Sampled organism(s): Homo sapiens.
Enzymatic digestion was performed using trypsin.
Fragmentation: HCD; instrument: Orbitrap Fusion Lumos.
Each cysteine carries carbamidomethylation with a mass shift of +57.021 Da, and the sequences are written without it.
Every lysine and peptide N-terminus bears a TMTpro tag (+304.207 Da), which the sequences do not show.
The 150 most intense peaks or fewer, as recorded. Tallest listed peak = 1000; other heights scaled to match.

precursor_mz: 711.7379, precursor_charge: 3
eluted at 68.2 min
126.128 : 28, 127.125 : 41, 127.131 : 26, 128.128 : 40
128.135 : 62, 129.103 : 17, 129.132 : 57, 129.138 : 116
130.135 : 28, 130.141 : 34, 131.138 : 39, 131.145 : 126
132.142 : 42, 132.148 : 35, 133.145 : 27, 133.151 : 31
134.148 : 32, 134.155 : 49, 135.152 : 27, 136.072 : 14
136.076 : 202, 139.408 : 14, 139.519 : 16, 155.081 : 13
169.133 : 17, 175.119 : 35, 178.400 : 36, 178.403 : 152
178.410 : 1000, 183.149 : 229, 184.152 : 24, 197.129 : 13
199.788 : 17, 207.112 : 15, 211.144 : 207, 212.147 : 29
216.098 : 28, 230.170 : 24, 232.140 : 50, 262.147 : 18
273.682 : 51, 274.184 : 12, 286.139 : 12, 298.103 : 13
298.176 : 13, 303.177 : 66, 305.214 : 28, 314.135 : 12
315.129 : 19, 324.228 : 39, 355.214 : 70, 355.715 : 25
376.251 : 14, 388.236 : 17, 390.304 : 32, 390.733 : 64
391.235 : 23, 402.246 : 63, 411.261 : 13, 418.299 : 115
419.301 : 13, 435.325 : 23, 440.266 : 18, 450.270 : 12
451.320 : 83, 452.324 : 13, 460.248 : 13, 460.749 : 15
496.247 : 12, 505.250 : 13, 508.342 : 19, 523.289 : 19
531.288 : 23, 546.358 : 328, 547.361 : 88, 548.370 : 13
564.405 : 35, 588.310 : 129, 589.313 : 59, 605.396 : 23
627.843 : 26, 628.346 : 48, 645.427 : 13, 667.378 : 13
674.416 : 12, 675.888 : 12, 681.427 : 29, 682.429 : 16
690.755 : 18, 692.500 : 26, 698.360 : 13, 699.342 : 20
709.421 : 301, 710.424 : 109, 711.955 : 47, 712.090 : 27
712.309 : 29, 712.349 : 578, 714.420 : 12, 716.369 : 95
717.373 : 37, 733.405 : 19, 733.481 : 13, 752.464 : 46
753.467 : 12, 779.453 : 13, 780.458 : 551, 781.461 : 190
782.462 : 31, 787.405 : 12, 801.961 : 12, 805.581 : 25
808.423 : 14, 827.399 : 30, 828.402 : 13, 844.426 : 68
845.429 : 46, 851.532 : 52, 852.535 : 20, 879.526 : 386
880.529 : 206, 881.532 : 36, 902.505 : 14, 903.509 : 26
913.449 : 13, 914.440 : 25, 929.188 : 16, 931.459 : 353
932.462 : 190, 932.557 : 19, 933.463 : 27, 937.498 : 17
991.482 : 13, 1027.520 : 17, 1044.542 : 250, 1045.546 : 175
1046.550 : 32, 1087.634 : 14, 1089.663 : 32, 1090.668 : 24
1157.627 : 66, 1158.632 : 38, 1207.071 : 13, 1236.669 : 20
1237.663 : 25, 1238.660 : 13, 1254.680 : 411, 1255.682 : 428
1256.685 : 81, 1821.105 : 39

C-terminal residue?
R (arginine).

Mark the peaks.
- y1, 175.12
- y2, 232.14
- y3, 303.18
- y4, 402.25
- y5, 531.29
- y6, 588.31
- y7, 716.37
- y8, 844.43
- y9, 931.46
- y10, 1044.54
- y11, 1157.63
- y12, 1254.68
- y12++, 627.84
- b1, 418.30
- b2, 546.36
- b3, 709.42
- b4, 780.46
- b5, 879.53
- b7, 1089.66
- y7-H2O, 698.36
- y7-NH3, 699.34
- y8-NH3, 827.40
- y9-H2O, 913.45
- y9-NH3, 914.44
- y10-NH3, 1027.52
- y12-H2O, 1236.67
- y12-NH3, 1237.66
- a1, 390.30
- a3, 681.43
- a4, 752.46
- a5, 851.53
- internal-VP-CO, 169.13
- internal-PI-CO, 183.15
- internal-VP, 197.13
- internal-PI, 211.14
- internal-SQ, 216.10
- internal-GEV, 286.14
- internal-QGE, 315.13
- internal-PII, 324.23
- internal-PIIS, 411.26
- internal-PIISQQ, 667.38
- Y immonium, 136.08
- tag ion, 305.21
- reporter ion, 126.13
- reporter ion, 127.13
- reporter ion, 127.13
- reporter ion, 128.13
- reporter ion, 128.14
- reporter ion, 129.13
- reporter ion, 129.14
- reporter ion, 130.14
- reporter ion, 130.14
- reporter ion, 131.14
- reporter ion, 131.15
- reporter ion, 132.14
- reporter ion, 132.15
- reporter ion, 133.15
- reporter ion, 133.15
- reporter ion, 134.15
- reporter ion, 134.16
- reporter ion, 135.15
- internal-PI-CO isotope, 184.15
- internal-PI isotope, 212.15
- b1 isotope, 419.30
- b2 isotope, 547.36
- y6 isotope, 589.31
- a3 isotope, 682.43
- b3 isotope, 710.42
- y7 isotope, 717.37
- a4 isotope, 753.47
- b4 isotope, 781.46
- b4 2nd isotope, 782.46
- y8-NH3 isotope, 828.40
- y8 isotope, 845.43
- a5 isotope, 852.54
- b5 isotope, 880.53
- b5 2nd isotope, 881.53
- y9 isotope, 932.46
- y9 2nd isotope, 933.46
- y10 isotope, 1045.55
- y10 2nd isotope, 1046.55
- b7 isotope, 1090.67
- y11 isotope, 1158.63
- y12-NH3 isotope, 1238.66
- y12 isotope, 1255.68
- y12 2nd isotope, 1256.69

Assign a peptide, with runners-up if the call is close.
LQYAVPIISQQGEVAGR (confident, 99%)